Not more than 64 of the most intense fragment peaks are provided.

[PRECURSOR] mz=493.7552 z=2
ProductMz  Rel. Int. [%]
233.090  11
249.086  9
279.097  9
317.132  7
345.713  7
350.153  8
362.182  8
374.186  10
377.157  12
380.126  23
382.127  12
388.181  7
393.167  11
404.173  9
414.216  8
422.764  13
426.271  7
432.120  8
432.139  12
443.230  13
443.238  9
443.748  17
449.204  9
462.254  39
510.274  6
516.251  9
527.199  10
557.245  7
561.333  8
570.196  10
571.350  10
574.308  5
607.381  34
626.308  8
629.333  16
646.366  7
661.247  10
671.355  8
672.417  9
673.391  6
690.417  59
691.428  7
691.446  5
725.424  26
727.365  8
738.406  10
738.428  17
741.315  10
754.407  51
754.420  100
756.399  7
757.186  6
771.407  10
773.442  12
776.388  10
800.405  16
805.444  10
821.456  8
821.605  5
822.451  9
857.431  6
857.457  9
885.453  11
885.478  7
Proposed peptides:
- TMM[Oxidation]LSLFK (moderate)
- TM[Oxidation]MLSLFK (very low)
From protein: Crotonobetainyl-CoA reductase (NEF87_003131, A0ABY6HW85) | Position in protein: 209-216 | Species: Candidatus Lokiarchaeum
Fragment assignments (first sequence): b2 = 233.090, b3 = 380.126, y7++ = 443.230, y5 = 607.381, b6-CH4SO = 629.333, y6-CH4SO = 690.417, y6 = 754.420, y7-CH4SO = 821.456, y7 = 885.453

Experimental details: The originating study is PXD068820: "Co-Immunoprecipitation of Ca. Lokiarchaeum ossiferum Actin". Organism(s): Candidatus Lokiarchaeum ossiferum. Recorded for this sample: material: formaldehyde-crosslinked cell lysate; treatment: anti-Lokiactin antibody pull-down; extract: immunoprecipitation, on-bead digest. The digestion used trypsin. The peptides were measured on timsTOF HT.